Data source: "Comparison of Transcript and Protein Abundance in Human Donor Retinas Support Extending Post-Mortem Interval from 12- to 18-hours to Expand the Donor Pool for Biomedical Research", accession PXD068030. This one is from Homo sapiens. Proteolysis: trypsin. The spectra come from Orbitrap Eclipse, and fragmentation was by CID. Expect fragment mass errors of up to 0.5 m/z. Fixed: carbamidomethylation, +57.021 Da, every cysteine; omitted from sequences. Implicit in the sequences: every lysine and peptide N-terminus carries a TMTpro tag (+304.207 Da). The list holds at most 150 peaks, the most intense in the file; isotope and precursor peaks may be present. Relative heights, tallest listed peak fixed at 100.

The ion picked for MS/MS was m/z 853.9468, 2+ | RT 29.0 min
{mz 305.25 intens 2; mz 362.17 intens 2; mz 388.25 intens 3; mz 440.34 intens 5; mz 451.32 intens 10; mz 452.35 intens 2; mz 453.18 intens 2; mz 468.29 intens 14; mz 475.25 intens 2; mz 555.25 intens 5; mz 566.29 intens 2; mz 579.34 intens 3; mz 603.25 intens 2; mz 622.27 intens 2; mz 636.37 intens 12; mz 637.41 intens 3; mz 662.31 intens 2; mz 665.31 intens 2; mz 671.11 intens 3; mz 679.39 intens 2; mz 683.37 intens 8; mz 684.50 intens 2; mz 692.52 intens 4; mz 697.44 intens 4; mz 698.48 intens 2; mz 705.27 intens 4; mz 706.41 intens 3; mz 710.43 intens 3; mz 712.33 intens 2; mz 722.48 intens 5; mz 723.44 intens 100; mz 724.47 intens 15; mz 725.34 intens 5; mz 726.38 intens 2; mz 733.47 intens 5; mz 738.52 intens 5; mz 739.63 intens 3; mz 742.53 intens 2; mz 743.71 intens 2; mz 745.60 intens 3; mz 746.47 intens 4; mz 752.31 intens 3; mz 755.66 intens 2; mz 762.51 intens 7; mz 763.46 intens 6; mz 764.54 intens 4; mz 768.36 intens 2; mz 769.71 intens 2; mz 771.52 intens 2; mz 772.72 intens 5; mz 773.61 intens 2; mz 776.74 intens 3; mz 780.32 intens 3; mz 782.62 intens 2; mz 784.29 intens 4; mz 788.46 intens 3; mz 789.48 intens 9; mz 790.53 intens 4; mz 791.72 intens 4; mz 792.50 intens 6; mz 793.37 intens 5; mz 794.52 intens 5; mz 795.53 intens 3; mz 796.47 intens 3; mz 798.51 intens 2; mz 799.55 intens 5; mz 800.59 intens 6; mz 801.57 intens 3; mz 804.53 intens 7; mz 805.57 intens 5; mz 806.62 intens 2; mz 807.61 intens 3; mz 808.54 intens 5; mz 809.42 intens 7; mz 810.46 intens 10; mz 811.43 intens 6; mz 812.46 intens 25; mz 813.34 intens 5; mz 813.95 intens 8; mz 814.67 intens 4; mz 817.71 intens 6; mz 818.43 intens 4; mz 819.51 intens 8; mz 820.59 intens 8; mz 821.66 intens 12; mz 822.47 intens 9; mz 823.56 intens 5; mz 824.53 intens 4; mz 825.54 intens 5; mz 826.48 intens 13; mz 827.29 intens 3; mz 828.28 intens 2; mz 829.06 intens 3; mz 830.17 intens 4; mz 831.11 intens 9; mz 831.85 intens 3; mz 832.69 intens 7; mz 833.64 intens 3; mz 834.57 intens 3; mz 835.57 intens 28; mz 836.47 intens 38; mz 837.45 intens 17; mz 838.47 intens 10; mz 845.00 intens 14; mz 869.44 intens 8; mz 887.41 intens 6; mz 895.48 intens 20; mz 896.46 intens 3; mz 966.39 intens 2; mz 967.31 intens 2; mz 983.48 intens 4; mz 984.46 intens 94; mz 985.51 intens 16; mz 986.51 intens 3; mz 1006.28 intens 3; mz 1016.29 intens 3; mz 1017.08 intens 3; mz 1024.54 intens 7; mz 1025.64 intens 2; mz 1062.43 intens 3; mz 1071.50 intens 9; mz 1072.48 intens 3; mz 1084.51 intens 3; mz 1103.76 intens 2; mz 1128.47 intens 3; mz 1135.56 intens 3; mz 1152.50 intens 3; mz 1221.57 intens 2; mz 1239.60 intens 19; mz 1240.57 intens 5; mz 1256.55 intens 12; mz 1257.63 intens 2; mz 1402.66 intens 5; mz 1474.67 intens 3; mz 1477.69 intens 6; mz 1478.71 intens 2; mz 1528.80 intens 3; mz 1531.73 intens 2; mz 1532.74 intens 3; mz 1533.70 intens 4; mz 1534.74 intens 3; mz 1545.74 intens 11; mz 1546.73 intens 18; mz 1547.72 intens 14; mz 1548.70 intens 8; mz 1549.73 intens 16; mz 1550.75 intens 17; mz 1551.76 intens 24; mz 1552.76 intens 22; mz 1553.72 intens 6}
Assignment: YSQEGN[+0.9840]SGQK, probability 99%
Modifications: deamidation on N6 | Monoisotopic mass: 1705.8768 Da | Share of listed intensity explained: 41% | Bond coverage: 9 of 9 | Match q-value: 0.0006 | Protein: RNA-binding protein 12B (RBM12B, Q8IXT5) | Organism: Homo sapiens | Measured neutral mass: 1705.879 Da | Order taken from the database: none
What each peak is: 451.32: y1 | 579.34: y2 | 636.37: y3 | 723.44: y4 | 838.47: y5 | 895.48: y6 | 1024.54: y7 | 1152.50: y8 | 1239.60: y9 | 468.29: b1 | 555.25: b2 | 683.37: b3 | 812.46: b4 | 869.44: b5 | 984.46: b6 | 1071.50: b7 | 1128.47: b8 | 1256.55: b9 | 1135.56: y8-NH3 | 1221.57: y9-H2O | 665.31: b3-H2O | 440.34: a1 | 845.00: precursor-H2O++ | 452.35: y1 isotope | 637.41: y3 isotope | 684.50: b3 isotope | 724.47: y4 isotope | 813.34: b4 isotope | 896.46: y6 isotope | 985.51: b6 isotope | 1025.64: y7 isotope | 1072.48: b7 isotope | 1240.57: y9 isotope | 1257.63: b9 isotope